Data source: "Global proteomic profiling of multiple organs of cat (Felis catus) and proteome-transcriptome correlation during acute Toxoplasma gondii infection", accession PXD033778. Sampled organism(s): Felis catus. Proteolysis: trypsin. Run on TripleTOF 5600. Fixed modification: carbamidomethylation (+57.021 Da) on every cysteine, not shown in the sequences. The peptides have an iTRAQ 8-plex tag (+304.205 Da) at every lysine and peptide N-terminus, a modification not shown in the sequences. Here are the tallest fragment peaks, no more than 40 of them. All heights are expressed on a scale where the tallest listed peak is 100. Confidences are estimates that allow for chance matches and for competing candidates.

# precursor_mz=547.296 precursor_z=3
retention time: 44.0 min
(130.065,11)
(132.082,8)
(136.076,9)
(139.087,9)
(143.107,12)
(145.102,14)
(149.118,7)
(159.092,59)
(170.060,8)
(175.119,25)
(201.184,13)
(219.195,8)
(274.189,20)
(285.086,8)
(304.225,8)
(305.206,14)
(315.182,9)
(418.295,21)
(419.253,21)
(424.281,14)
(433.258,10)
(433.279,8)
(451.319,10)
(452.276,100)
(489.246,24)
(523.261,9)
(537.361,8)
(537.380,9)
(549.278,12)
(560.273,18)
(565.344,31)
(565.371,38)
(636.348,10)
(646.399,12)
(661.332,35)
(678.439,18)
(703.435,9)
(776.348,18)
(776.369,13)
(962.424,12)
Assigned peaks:
- 175.12: y_1
- 489.25: y_4
- 560.27: y_5
- 661.33: y_6
- 776.35: y_7
- 962.42: y_8
- 452.28: b_1
- 565.37: b_2
- 678.44: b_3
- 424.28: a_1
- 537.36: a_2
- 159.09: W immonium
Rank 1: FLIWDTAGQER
Est. probability: 0.99
Modifications: only the fixed ones
Chemical formula: C68[13C]7H114N19[15N]O21
Calculated monoisotopic mass: 1638.8673 Da
Explained intensity: 53%
Bonds covered: 8 of 10
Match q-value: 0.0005